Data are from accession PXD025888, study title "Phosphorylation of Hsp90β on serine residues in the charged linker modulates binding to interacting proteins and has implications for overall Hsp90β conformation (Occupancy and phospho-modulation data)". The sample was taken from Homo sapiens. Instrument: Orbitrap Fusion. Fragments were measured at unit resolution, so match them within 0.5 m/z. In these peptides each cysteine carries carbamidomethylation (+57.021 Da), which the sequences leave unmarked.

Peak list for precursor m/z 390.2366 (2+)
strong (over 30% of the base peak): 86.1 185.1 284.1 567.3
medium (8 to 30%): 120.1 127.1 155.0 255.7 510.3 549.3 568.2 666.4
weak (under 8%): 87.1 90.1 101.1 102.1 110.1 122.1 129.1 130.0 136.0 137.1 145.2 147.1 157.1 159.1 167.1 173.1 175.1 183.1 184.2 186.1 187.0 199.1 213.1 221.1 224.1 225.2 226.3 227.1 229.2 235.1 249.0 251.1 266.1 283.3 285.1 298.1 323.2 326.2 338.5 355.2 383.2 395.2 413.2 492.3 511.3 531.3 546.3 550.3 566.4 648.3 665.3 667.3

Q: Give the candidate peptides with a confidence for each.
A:
  LVGPEVR[+10.0083], 0.99

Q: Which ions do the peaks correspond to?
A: 167.1 is y1-H2O, 185.1 is y1 or a2, 213.1 is b2, 255.7 is y4^2, 266.1 is y2-H2O, 284.1 is y2, 395.2 is y3-H2O, 413.2 is y3, 492.3 is y4-H2O, 510.3 is y4, 511.3 is y4 iso1, 549.3 is y5-H2O, 567.3 is y5, 568.2 is y5 iso1, 666.4 is y6, 667.3 is y6 iso1

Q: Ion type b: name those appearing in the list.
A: b2.

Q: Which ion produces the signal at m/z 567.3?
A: The signal at m/z 567.3 corresponds to y5, namely the last 5 residues (GPEVR), charge 1+.